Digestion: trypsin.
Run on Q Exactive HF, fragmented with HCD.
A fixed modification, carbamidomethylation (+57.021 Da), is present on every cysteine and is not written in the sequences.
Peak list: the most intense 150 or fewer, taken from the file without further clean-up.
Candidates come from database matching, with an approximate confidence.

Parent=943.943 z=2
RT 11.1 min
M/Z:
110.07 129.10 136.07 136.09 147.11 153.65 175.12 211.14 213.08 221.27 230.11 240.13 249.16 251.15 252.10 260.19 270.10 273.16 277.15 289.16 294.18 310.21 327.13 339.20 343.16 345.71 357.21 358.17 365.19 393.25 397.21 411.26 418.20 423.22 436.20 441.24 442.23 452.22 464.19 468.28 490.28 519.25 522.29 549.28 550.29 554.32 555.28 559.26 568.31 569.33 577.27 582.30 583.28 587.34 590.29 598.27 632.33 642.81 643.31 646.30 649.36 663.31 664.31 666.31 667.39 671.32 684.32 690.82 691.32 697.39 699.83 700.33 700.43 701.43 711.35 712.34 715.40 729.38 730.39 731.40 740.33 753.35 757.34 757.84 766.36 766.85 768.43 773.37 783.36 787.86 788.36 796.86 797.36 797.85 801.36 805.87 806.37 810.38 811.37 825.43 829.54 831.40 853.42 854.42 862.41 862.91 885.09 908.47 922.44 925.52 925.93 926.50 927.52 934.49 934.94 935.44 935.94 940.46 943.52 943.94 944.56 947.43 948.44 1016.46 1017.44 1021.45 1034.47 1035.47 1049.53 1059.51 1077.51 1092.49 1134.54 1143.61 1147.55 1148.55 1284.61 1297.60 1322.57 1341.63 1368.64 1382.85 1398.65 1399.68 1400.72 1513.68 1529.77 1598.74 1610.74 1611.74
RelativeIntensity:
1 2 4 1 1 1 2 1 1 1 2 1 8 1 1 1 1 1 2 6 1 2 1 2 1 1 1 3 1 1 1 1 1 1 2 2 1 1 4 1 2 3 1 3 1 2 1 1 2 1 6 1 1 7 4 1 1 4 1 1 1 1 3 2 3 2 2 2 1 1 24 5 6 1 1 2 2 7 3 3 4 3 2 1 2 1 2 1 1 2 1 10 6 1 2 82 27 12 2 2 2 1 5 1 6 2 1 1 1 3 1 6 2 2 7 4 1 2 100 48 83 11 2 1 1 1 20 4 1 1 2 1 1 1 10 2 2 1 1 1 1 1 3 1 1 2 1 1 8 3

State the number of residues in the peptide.
17 residues long.

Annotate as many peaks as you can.
y2 = 289.16, y3 = 418.20, y4 = 519.25, y5 = 590.29, y6 = 753.35, y7 = 810.38, y8 = 947.43, y9 = 1034.47, y10 = 1147.55, y11 = 1284.61, y11++ = 642.81, y12 = 1341.63, y12++ = 671.32, y13 = 1398.65, y13++ = 699.83, y14 = 1513.68, y14++ = 757.34, y15 = 1610.74, y15++ = 805.87, y16++ = 862.41, b2 = 277.15, b7 = 740.33, b8 = 853.42, b9 = 940.46, b10 = 1077.51, b11 = 1134.54, b12 = 1297.60, b13 = 1368.64, y9-H2O = 1016.46, y9-NH3 = 1017.44, y13-H2O++ = 690.82, y15-H2O++ = 796.86, b9-H2O = 922.44, b10-H2O = 1059.51, a2 = 249.16, a7 = 712.34, prec-H2O++ = 934.94, prec++ = 943.94, int. PDGGH = 464.19, int. PDGGHL = 577.27, y11++ M+1 = 643.31, y13++ M+1 = 700.33, y14++ M+1 = 757.84, y15-H2O++ M+1 = 797.36, y15++ M+1 = 806.37, y7 M+1 = 811.37, b8 M+1 = 854.42, y16++ M+1 = 862.91, prec-H2O++ M+1 = 935.44, prec-H2O++ M+2 = 935.94, y8 M+1 = 948.44, y9 M+1 = 1035.47, y10 M+1 = 1148.55, y15 M+1 = 1611.74

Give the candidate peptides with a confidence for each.
YLPDGGHLSHGYATENR, probability 99%

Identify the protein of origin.
Serine hydroxymethyltransferase, cytosolic (SHM2, P37291), residues 133 to 149.